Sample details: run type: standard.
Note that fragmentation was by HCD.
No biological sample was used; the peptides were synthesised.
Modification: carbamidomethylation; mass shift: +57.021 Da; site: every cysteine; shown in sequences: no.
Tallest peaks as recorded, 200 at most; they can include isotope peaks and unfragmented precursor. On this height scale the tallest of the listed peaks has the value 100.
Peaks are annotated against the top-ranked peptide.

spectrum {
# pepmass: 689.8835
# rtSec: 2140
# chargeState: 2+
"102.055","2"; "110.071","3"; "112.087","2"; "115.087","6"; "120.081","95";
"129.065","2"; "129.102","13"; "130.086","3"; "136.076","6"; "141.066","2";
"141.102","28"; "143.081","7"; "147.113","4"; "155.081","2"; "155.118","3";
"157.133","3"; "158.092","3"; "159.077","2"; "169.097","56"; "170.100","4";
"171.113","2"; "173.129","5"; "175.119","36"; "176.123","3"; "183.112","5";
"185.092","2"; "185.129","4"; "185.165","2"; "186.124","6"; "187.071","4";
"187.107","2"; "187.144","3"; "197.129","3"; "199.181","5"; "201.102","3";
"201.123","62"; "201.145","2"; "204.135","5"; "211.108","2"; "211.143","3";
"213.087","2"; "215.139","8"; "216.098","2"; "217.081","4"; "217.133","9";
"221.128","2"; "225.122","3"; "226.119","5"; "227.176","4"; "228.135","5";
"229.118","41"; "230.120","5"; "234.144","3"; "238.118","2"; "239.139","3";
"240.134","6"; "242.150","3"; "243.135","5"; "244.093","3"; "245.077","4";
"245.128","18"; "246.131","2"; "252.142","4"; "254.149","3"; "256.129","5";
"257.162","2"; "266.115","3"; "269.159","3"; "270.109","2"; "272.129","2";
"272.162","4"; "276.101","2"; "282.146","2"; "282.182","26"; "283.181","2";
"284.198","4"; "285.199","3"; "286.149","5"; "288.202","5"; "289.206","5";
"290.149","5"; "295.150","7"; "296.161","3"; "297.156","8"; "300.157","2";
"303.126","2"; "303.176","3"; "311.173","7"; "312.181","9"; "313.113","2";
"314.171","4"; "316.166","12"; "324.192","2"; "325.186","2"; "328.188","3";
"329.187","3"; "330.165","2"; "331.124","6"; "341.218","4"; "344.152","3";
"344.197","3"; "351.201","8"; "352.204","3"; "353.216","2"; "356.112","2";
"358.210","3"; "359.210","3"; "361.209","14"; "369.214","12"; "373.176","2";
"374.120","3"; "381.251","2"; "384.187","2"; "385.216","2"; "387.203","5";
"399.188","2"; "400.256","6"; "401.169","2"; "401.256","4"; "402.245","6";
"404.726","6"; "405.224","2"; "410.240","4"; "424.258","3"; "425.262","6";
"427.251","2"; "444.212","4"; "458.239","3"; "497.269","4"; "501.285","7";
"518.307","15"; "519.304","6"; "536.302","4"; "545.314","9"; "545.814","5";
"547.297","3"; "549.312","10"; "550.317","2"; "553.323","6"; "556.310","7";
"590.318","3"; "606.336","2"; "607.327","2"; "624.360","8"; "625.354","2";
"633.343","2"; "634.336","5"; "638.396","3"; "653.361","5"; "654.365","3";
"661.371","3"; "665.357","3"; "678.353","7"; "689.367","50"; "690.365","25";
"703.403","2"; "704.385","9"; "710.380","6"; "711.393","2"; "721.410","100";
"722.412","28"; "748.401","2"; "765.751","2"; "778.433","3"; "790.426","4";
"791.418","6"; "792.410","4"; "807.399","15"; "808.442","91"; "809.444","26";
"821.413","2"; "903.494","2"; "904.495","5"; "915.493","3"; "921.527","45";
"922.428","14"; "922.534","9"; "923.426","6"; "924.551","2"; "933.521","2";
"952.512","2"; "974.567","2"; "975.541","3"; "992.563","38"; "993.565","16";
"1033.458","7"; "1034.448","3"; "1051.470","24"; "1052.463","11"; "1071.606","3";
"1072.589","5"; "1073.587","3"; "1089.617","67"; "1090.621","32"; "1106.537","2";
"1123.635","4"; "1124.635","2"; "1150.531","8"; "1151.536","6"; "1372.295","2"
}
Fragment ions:
mz,ion
110.071,H immonium
112.087,R-NH3 immonium
115.087,a2+
120.081,F immonium
141.102,internal PA-CO
143.081,b2+
157.133,internal AL-CO
158.092,y1-NH3+
169.097,internal PA
170.100,internal PA isotope
173.129,internal LS-CO
175.119,y1+
176.123,y1+ isotope
183.112,internal LS-H2O
185.092,internal SP
185.129,internal AL
201.123,internal LS
217.133,internal FP-CO
238.118,internal SPA-H2O
242.150,internal QL
245.128,internal FP
246.131,internal FP isotope
254.149,internal ALS-H2O
256.129,internal SPA
272.162,internal ALS
282.182,internal PAL
290.149,b3+
295.150,y2-NH3+
297.156,internal PAQ
312.181,y2+
316.166,internal AFP
359.210,a4+
361.209,y6++
369.214,internal PALS
384.187,internal SPAQ
387.203,b4+
404.726,y7++
405.224,y7++ isotope
410.240,internal PAQL
425.262,y3+
458.239,b5+
545.314,y10++
545.814,y10++ isotope
547.297,internal PAQLH
553.323,y4+
607.327,y5-NH3+
624.360,y5+
704.385,y6-NH3+
721.410,y6+
722.412,y6+ isotope
790.426,y7-H2O+
791.418,y7-NH3+
808.442,y7+
809.444,y7+ isotope
904.495,y8-NH3+
921.527,y8+
922.534,y8+ isotope
975.541,y9-NH3+
992.563,y9+
993.565,y9+ isotope
1071.606,y10-H2O+
1072.589,y10-NH3+
1073.587,y10-NH3+ isotope
1089.617,y10+
1090.621,y10+ isotope
Suggested sequence: AAFPALSPAQLHR
Estimated probability: 99%
PTMs: none | Calculated monoisotopic mass: 1377.7517 Da | Precursor mass error: +0.5 ppm | Matched intensity: 61% | Bonds covered: 11 of 12 | Precursor neutral mass: 1377.752 Da | Order not fixed by the main ion series: none